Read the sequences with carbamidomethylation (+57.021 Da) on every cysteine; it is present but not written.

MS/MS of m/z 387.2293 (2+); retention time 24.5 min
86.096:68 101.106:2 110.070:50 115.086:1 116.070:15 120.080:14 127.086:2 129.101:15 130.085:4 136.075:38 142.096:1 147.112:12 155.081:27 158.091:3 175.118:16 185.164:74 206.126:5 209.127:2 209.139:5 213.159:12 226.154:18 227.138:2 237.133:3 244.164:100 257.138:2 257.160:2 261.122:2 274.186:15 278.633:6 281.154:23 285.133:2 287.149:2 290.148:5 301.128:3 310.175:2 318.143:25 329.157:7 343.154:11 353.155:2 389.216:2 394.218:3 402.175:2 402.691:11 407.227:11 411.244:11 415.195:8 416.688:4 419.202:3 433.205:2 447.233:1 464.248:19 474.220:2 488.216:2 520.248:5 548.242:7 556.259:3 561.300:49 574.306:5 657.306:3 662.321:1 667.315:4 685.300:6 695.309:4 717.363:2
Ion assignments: 147.112 [y1]; 244.164 [y2]; 407.227 [y3]; 464.248 [y4]; 561.300 [y5]; 281.154 [y5 2+]; 213.159 [b2]; 129.101 [y1-H2O]; 130.085 [y1-NH3]; 226.154 [y2-H2O]; 227.138 [y2-NH3]; 389.216 [y3-H2O]; 185.164 [a2]; 127.086 [internal PG-CO]; 155.081 [internal PG]; 261.122 [internal YP]; 318.143 [internal PGY]; 415.195 [internal PGYP]; 86.096 [imm. L/I]; 101.106 [imm. K]; 136.075 [imm. Y]
Rank 1: IVPGYPK
Assignment confidence: 98%
Explained intensity: 67% | Species: Flavobacterium johnsoniae | Neutral mass: 772.444 Da

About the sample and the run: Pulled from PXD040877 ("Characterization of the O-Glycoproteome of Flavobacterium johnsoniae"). The sample is from Flavobacterium johnsoniae UW101. Recorded for this sample: strain: UW101; material: soluble fraction; extract: SDS-PAGE gel bands, trypsin digest. Cleaved with trypsin. The data come from Orbitrap Fusion Lumos.